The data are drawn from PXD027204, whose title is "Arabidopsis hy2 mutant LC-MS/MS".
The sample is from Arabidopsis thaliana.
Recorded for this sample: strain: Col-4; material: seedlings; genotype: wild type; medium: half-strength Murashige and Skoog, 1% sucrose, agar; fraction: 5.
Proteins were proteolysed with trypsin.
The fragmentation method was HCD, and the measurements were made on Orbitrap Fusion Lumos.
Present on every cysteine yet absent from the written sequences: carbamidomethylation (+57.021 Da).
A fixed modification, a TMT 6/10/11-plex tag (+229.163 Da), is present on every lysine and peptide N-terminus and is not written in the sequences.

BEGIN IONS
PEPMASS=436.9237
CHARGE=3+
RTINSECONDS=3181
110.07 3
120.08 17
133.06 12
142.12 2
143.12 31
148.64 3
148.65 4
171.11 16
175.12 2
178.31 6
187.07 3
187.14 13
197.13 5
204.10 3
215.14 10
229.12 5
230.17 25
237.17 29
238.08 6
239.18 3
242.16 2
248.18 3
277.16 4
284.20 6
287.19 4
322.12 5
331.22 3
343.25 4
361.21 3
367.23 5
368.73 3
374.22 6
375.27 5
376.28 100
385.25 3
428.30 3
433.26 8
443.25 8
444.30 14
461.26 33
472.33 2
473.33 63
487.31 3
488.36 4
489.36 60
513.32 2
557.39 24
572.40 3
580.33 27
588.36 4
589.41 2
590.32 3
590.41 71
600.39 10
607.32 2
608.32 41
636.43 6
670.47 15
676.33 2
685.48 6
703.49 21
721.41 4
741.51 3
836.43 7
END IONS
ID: GSSFLDPK - firm
Modified residues: only the fixed ones
Calculated mass: 1307.7491 Da
Bonds covered: 7 of 7
Measured neutral mass: 1307.749 Da
Residues whose order the peaks leave open: none
Matched peaks: imm. F = 120.08; int LD = 229.12; cleaved tag = 230.17; y2^2 = 237.17; b1 = 287.19; b2 = 374.22; y1 = 376.28; a3 = 433.26; b3-H2O = 443.25; b3 = 461.26; y2 = 473.33; a4 = 580.33; y3 = 588.36; b4-H2O = 590.32; b4 = 608.32; b5 = 721.41; b6 = 836.43